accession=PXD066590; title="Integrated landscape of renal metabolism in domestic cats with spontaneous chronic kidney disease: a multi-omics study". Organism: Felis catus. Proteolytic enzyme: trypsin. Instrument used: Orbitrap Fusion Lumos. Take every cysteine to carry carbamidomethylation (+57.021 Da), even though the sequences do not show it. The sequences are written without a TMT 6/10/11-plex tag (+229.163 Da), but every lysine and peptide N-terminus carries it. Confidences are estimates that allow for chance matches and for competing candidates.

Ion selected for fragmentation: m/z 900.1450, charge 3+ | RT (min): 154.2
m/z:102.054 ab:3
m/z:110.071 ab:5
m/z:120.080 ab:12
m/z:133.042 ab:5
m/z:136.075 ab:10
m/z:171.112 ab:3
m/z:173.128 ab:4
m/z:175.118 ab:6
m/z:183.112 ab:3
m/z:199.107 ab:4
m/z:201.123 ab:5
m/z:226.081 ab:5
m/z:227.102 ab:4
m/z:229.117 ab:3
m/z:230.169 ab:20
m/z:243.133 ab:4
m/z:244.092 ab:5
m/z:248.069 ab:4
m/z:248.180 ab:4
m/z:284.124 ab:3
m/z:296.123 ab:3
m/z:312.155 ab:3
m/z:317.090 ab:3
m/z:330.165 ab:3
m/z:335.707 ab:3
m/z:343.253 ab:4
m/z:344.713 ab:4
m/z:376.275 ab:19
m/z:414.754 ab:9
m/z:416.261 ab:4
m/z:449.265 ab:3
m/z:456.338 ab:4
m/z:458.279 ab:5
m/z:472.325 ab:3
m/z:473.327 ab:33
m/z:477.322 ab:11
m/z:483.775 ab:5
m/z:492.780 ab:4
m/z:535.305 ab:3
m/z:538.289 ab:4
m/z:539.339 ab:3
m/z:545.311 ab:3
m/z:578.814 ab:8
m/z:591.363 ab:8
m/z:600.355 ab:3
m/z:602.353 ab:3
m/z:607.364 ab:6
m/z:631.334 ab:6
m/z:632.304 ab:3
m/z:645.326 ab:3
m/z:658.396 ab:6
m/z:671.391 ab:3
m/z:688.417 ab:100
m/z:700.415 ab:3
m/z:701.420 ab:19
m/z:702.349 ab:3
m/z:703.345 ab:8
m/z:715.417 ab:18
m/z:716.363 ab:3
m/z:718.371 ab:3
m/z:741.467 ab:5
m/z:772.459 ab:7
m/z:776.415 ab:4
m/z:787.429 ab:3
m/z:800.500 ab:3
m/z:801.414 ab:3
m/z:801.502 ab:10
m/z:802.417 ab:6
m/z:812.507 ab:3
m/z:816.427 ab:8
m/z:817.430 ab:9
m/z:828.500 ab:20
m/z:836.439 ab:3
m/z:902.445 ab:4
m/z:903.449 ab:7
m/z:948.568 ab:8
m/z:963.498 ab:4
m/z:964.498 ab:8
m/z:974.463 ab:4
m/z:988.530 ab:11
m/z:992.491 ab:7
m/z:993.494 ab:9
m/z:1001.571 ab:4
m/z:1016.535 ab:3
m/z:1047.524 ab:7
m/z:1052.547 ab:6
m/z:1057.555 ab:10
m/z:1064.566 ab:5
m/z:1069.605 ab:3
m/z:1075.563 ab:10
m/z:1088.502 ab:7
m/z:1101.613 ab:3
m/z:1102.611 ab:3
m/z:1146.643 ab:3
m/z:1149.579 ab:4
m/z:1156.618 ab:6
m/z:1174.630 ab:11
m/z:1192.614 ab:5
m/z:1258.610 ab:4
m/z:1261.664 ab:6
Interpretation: LDSLGLCSVSCSLEFIPNTK - 0.99
Error: +0.3 ppm; Intensity explained: 50%; Backbone bonds with an ion: 16 of 19; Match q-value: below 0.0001; Protein's organism: Felis catus; Observed mass: 2697.413 Da; Order taken from the database: C11-E14
Explained peaks: 688.42 [y(4)], 828.50 [b(6)], 230.17 [tag ion], 376.28 [y(1)], 715.42 [b(5)], 120.08 [F immonium], 988.53 [b(7)], 1174.63 [b(9)], 477.32 [y(2)], 801.50 [y(5)], 1075.56 [b(8)], 1057.56 [b(8)-H2O], 948.57 [y(6)], 591.36 [y(3)], 658.40 [b(4)], 1261.66 [b(10)], 1156.62 [b(9)-H2O], 133.04 [C(cam) immonium], 201.12 [SL internal], 458.28 [b(2)], 173.13 [SL-CO internal], 344.71 [y(4)++], 343.25 [b(1)], 243.13 [LE internal], 248.07 [CS internal], 330.17 [SLE internal], 335.71 [y(4)-H2O++], 800.50 [a(6)], 102.05 [E immonium], 545.31 [b(3)], 171.11 [LG internal], 183.11 [SL-H2O internal], 312.16 [SLE-H2O internal], 671.39 [y(4)-NH3]